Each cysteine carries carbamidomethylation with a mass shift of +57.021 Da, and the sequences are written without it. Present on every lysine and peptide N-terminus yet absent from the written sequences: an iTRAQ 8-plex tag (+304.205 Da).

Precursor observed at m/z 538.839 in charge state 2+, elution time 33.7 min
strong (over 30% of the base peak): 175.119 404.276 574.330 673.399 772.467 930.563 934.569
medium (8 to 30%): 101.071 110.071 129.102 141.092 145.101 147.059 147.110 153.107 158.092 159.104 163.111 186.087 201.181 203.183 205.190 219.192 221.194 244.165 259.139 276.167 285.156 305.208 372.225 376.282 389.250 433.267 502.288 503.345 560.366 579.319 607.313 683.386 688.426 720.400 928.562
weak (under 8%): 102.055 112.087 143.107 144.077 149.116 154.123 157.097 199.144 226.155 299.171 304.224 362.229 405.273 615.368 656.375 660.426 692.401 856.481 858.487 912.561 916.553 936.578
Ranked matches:
1. VVGQLTR, 0.99
Explained intensity: 34%; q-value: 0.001; Protein: Pro-apoptotic WT1 regulator (A0A8C2NEH4); Position in protein: 338-344; Protein's organism: Capra hircus; Stretches of unproven order: none
Ion assignments: 175.119 [y_1], 276.167 [y_2], 389.250 [y_3], 574.330 [y_5], 673.399 [y_6], 404.276 [b_1], 503.345 [b_2], 560.366 [b_3], 688.426 [b_4], 158.092 [y_1-NH3], 259.139 [y_2-NH3], 372.225 [y_3-NH3], 656.375 [y_6-NH3], 376.282 [a_1], 285.156 [int VGQ], 299.171 [int GQL], 101.071 [immonium Q], 112.087 [immonium R-NH3]

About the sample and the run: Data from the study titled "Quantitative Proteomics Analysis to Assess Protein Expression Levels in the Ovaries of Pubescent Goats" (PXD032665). The sample originates from Capra hircus. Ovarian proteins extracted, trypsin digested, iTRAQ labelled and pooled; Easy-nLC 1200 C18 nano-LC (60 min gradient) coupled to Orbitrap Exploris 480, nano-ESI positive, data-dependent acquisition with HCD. The sample: strain: Anhui white goat; material: ovary; itraq mix: prepubertal and pubertal ovaries. Proteolysis was carried out with trypsin.